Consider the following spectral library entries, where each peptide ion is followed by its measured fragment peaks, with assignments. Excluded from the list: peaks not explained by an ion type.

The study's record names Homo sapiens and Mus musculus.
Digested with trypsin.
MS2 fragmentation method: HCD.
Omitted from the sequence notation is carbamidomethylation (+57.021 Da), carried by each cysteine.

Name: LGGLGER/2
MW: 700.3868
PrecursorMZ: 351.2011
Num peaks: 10
143.118 11 a(2)
171.113 16 b(2)
175.119 15 y(1)
228.132 7 b(3)
304.167 4 y(2)
344.160 5 y(3)-NH3
361.182 21 y(3)
474.269 6 y(4)
531.290 32 y(5)
588.310 100 y(6)
Conf.: near certain

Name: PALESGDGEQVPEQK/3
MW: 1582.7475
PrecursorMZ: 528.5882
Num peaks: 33
129.102 15 y(1)-H2O
130.086 8 y(1)-NH3
141.102 6 a(2)
147.113 11 y(1)
169.097 14 b(2)
187.071 15 int. GE
199.107 5 int. PE-CO
227.102 11 int. PE
251.137 26 y(4)^2
257.162 8 y(2)-H2O
258.144 16 y(2)-NH3
275.171 21 y(2)
282.181 8 b(3)
355.160 15 int. PEQ
355.695 6 y(6)-H2O^2
386.201 7 y(3)-H2O
393.215 12 b(4)-H2O
404.214 5 y(3)
411.224 17 b(4)
484.238 4 y(4)-NH3
498.260 11 b(5)
501.267 100 y(4)
555.274 5 b(6)
600.334 20 y(5)
652.291 5 b(7)-H2O
670.301 16 b(7)
711.369 10 y(6)-NH3
727.327 12 b(8)
728.397 9 y(6)
838.362 7 b(9)-H2O
856.369 16 b(9)
966.419 7 b(10)-H2O
984.422 16 b(10)
Conf.: near certain